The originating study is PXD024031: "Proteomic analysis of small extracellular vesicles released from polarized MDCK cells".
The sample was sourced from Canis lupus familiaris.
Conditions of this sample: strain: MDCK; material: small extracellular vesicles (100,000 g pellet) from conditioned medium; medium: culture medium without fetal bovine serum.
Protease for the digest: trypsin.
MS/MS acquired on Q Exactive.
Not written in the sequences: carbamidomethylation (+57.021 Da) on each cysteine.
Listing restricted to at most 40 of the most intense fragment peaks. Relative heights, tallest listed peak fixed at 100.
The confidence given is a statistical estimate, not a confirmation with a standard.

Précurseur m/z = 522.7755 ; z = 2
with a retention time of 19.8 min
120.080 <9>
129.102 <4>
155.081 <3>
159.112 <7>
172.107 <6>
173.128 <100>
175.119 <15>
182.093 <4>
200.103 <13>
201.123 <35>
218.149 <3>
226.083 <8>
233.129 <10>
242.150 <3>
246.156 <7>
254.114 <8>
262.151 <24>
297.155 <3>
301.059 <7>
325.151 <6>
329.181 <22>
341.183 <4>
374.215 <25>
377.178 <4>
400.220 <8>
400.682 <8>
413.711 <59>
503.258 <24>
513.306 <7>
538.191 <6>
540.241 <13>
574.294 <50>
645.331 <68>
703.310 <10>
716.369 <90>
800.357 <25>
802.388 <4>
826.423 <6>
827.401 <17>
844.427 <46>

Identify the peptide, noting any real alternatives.
SLQAAAEQAR
Certainty: confident
Also possible: n/a

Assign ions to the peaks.
175.119,y1+
246.156,y2+
374.215,y3+
503.258,y4+
574.294,y5+
645.331,y6+
716.369,y7+
844.427,y8+
201.123,b2+
329.181,b3+
400.220,b4+
826.423,y8-H2O+
827.401,y8-NH3+
413.711,y8-H2O++
173.128,a2+
172.107,internal QA-CO
200.103,internal QA
242.150,internal LQ
Looks chimeric with: ENPYYDSR/2 at m/z 522.23, with y2+ 262.151, y3+ 377.178, y4+ 540.241, y5+ 703.310, y6+ 800.357